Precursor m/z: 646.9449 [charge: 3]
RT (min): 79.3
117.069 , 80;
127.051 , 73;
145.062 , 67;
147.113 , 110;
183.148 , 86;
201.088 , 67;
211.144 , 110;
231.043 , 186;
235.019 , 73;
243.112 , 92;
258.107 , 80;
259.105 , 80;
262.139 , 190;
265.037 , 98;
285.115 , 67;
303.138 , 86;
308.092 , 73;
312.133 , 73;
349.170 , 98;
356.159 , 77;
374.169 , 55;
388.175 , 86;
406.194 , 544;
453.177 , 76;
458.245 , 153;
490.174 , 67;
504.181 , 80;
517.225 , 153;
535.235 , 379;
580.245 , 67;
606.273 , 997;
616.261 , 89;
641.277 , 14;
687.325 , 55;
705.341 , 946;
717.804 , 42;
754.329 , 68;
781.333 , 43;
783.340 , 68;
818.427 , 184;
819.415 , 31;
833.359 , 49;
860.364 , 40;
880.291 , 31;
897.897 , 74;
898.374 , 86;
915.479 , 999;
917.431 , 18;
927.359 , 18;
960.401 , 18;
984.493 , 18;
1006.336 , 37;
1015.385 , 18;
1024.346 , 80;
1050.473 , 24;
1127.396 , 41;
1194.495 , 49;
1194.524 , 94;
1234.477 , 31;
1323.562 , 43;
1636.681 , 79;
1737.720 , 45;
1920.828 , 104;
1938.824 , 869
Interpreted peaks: 127.051: b2-H2O, 145.062: b2, 147.113: y1, 183.148: internal PI-CO, 201.088: internal AE, 211.144: internal PI, 258.107: internal AEG, 262.139: y2, 285.115: b4-H2O, 349.170: y3, 356.159: b5-H2O, 374.169: b5, 406.194: y4, 458.245: y9²⁺, 517.225: y5-H2O, 535.235: y5, 606.273: y6, 616.261: b7, 641.277: parent-NH3³⁺, 687.325: y7-H2O, 705.341: y7, 717.804: y11-NH3²⁺, 783.340: y12²⁺, 818.427: y8, 860.364: y14-H2O²⁺, 897.897: y15²⁺, 915.479: y9, 1006.336: b8-H2O, 1024.346: b8, 1234.477: b10, 1323.562: y10, 1636.681: y13, 1737.720: y14, 1938.824: parent
Rank 1: GSGTANQC[+305.0682]PIVAEGSDK
Assignment confidence: 90%
Runners-up: none
Modifications: glutathionylation on C8 | Precursor mass error: +1.7 ppm | Intensity explained: 78% | Cleavages seen: 14 of 16 | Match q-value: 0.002 | Precursor neutral mass: 1937.813 Da | Residues whose order the peaks leave open: G1-S2, N6-Q7

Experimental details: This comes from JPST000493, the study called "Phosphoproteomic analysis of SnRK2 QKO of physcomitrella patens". Experimental condition: organism: Physcomitrella patens. The peptides result from digestion with trypsin. The spectra were recorded on TripleTOF 5600.